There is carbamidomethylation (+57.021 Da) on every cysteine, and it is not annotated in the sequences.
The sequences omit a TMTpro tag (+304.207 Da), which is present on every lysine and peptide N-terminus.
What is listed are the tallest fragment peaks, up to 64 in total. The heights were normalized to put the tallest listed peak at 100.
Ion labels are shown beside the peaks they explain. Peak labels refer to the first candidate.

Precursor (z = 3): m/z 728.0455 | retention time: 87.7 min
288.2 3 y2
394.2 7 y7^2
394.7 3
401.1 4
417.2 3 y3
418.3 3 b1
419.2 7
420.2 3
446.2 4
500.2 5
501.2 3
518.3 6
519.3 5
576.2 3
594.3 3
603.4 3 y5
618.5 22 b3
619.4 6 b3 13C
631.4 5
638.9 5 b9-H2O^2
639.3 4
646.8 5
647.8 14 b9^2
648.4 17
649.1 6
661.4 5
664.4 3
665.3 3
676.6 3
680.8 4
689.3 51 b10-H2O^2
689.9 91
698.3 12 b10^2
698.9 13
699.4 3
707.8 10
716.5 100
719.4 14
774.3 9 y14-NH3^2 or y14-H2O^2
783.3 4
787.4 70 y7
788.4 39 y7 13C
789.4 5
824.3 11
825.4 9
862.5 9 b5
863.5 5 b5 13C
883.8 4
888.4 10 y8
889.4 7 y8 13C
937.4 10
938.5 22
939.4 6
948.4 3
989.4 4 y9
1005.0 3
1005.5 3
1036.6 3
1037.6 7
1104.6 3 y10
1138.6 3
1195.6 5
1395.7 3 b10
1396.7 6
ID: LSLPFTDDTTPSDAELR, probability 0.99
Formula: C89[13C]7H153N21[15N]2O34
Calculated monoisotopic mass: 2181.1126 Da
Precursor error: +1.0 ppm
Source protein: Bacterial proteasome activator (KY5_4128, A0A291QCA9)
Residues: 101-117
Species: Streptomyces formicae

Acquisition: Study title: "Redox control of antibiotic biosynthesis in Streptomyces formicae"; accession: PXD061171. This one is from Streptomyces formicae. The sample: material: whole-cell biomass; medium: SFM agar; time: 5 days growth. Proteolysis: trypsin. Acquisition: CID on Orbitrap Eclipse. Fragments were measured at unit resolution, so match them within 0.5 m/z.